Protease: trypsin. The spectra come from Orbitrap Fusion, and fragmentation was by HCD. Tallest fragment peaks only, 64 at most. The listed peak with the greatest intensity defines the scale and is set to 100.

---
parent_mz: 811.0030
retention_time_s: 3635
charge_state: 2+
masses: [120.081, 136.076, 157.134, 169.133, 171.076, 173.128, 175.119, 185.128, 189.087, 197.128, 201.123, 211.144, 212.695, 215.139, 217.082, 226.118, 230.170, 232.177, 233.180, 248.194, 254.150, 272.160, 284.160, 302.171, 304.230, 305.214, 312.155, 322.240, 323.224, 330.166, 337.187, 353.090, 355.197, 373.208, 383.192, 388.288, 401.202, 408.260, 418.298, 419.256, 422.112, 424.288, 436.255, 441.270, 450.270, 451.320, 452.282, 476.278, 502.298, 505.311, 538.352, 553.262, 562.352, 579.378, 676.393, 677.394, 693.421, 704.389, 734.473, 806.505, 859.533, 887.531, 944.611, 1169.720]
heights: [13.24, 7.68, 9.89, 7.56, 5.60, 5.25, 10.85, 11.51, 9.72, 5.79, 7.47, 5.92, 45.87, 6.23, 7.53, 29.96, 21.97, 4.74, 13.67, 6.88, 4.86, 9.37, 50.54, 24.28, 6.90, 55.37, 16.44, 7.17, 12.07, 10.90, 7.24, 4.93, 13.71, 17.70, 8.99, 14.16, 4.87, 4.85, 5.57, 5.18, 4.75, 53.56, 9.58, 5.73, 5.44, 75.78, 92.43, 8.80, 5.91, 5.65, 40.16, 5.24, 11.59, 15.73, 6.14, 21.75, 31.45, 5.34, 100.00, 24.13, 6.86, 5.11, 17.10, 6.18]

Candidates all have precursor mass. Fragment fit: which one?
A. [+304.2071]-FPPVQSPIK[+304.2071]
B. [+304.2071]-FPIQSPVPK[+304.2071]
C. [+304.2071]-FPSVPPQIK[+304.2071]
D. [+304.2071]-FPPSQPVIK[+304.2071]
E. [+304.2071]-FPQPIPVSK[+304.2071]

[+304.2071]-FPQPIPVSK[+304.2071], labeled E.

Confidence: firm, 99%
Peak labels:
120.081: immonium F
284.160: int(PVS)
305.214: intact tag
436.255: int(PQPI)
451.320: y1
452.282: b1
538.352: y2
677.394: b3
734.473: y4
859.533: a5
887.531: b5
944.611: y6
1169.720: y8